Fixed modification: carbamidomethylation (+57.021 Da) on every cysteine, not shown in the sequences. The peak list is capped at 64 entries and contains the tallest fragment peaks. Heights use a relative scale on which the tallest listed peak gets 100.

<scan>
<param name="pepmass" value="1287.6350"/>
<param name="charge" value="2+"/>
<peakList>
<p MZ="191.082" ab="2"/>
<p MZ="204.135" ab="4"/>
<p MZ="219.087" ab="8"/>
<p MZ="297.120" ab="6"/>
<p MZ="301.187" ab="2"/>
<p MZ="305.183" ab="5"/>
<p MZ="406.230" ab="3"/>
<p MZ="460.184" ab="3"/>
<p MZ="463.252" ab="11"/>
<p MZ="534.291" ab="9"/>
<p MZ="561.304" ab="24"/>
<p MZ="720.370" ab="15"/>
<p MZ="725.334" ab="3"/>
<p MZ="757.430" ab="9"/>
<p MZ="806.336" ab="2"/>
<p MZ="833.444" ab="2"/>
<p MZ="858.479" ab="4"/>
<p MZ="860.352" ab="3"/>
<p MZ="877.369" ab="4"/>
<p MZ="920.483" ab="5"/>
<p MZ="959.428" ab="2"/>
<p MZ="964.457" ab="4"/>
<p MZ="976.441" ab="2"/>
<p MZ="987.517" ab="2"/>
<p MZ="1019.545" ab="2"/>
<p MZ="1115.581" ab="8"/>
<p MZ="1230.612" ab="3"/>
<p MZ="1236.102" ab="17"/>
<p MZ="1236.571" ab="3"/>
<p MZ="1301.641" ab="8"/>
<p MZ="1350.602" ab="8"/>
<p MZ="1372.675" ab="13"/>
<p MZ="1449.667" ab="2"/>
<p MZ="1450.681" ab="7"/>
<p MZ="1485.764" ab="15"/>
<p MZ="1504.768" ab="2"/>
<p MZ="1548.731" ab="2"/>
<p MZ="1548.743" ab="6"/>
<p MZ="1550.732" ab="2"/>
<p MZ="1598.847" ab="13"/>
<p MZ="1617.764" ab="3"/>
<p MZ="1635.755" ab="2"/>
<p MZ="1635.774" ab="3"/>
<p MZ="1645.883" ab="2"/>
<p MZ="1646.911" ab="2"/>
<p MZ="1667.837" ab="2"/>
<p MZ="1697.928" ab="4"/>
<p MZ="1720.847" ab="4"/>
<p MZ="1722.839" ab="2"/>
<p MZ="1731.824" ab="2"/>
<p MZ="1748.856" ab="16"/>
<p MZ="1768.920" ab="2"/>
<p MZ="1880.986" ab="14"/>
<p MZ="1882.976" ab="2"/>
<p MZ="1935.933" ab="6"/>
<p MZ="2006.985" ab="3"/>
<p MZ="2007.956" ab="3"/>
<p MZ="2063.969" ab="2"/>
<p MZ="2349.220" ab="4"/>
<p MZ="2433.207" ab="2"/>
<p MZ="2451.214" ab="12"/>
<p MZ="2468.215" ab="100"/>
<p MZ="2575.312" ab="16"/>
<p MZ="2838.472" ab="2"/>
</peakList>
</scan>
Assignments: 301.187 y3 +GPK, 561.304 y5 +PY, 757.430 y7 +PV, 858.479 y8 +T, 987.517 y9 +E, 1115.581 y11 +GA, 1230.612 y12 +D, 1301.641 y13 +A, 1372.675 y14 +A, 1485.764 y15 +L, 1598.847 y16 +I, 1697.928 y17 +V, 806.336 b8, 877.369 b9 +A, 976.441 b10 +V, 1880.986 y19-NH3, 860.352 b9-NH3, 959.428 b10-NH3
What it could be:
* AFGSAENEAVILAADGAETPVPYGPK (prob. 98%)
Mods: none | Elemental formula: C115H176N28O39 | Calculated monoisotopic mass: 2573.2649 Da | Precursor mass error: -3.7 ppm | Backbone bonds with an ion: 13 of 25 | Protein's organism: Streptomyces rimosus | Stretches of unproven order: A1-E8, G16-A17, P20-V21, P22-Y23, G24-K26

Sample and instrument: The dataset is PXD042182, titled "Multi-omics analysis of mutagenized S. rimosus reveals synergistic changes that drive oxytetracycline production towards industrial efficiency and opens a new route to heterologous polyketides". organism=Streptomyces rimosus subsp. rimosus. Recorded for this sample: material: cells. Enzymatic digestion was performed using trypsin. Instrument = Q Exactive HF. These are deconvoluted peaks, so an ion of higher charge, the precursor included, can appear at its 1+ m/z.